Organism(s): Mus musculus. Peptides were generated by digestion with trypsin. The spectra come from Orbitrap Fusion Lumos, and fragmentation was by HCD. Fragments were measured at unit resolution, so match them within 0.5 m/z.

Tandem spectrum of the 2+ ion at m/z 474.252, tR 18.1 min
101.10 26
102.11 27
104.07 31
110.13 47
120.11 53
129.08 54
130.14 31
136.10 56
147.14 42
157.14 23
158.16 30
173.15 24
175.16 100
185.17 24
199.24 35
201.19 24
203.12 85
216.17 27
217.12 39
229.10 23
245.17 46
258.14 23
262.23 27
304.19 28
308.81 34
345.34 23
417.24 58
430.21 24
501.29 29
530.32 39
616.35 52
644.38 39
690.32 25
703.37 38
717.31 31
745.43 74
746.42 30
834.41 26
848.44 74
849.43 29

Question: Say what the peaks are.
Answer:
y1: 175.16
b2: 203.12
y7: 848.44
y6: 745.43
y3: 417.24
y5: 644.38
y4: 530.32
y6 iso1: 746.42
y7 iso1: 849.43
y2 or b3: 304.19
b2-H2O: 185.17
y1-H2O: 157.14

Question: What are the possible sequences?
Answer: VCTNIIER
Estimated confidence: 0.99
Also possible: -

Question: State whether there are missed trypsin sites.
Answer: None were missed.

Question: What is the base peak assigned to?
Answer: The peak at m/z 175.16 is the ion y1, which here means the last residue (R), charge 1+.

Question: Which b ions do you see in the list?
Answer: b2.